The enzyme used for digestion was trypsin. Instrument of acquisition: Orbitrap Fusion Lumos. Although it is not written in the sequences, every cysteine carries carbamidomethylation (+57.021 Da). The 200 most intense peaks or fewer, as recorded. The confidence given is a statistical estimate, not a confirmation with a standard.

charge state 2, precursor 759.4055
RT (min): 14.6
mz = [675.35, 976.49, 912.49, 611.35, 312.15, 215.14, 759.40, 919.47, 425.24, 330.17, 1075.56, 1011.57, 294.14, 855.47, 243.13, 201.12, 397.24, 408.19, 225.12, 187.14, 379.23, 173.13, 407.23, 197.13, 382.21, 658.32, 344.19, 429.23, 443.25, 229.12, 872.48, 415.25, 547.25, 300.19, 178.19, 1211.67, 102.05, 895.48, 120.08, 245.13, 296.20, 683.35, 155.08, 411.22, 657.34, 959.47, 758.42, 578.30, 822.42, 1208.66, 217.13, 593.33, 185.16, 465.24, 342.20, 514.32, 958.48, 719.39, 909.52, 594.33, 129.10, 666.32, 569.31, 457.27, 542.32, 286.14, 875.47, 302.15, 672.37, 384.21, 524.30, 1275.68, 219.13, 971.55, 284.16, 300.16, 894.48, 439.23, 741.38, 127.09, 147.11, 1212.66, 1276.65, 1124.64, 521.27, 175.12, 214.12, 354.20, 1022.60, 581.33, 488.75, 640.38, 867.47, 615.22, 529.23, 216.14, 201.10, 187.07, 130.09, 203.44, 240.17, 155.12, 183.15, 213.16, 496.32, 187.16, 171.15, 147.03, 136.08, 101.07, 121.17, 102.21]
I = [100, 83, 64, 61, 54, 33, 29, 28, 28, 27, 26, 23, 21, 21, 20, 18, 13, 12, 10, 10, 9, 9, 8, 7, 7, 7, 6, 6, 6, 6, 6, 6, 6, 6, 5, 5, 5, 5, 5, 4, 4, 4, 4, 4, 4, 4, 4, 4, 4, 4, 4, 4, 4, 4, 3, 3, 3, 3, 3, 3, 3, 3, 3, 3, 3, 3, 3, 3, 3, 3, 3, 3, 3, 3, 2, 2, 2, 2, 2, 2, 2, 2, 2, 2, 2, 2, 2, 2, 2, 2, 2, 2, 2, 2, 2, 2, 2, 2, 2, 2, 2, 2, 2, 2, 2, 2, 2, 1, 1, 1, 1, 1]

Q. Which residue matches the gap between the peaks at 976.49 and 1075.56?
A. With a residue mass of 99.07, valine (V) matches the gap of 99.07.

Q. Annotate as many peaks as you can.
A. y1 (147.11); y2 (294.14); y3 (408.19); y4 (521.27); y5 (578.30); y6 (675.35); y7 (822.42); y8 (919.47); y9 (976.49); y9²⁺ (488.75); y10 (1075.56); y12 (1275.68); b2 (243.13); b3 (330.17); b4 (443.25); b5 (542.32); y1-H2O (129.10); y1-NH3 (130.09); y3-CH4SO (344.19); y4-CH4SO (457.27); y6-CH4SO (611.35); y6-NH3 (658.32); y7-CH4SO (758.42); y8-CH4SO (855.47); y9-CH4SO (912.49); y9-NH3 (959.47); y10-CH4SO (1011.57); y11-CH4SO (1124.64); y12-CH4SO (1211.67); b2-H2O (225.12); b3-H2O (312.15); b4-H2O (425.24); b5-H2O (524.30); b6-H2O (581.33); a1 (102.05); a2 (215.14); a4 (415.25); precursor²⁺ (759.40); internal GP-CO (127.09); internal GP (155.08); internal LS-CO (173.13); internal LV-CO (185.16); internal LS (201.12); internal LV (213.16); internal PF-CO (217.13); internal PF (245.13); internal SLV (300.19); internal GPF (302.15); internal PGLN (382.21); Imm-F (120.08); a2 isotope (216.14)

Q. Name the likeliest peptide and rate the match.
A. ELSLVGPFPGLNM[Oxidation]K (prob. 99%)

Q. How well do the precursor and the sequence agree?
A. The calculated m/z comes out at 759.4053, for an error of +0.3 ppm.

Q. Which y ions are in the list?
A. y1, y2, y3, y4, y5, y6, y7, y8, y9, y10 and y12.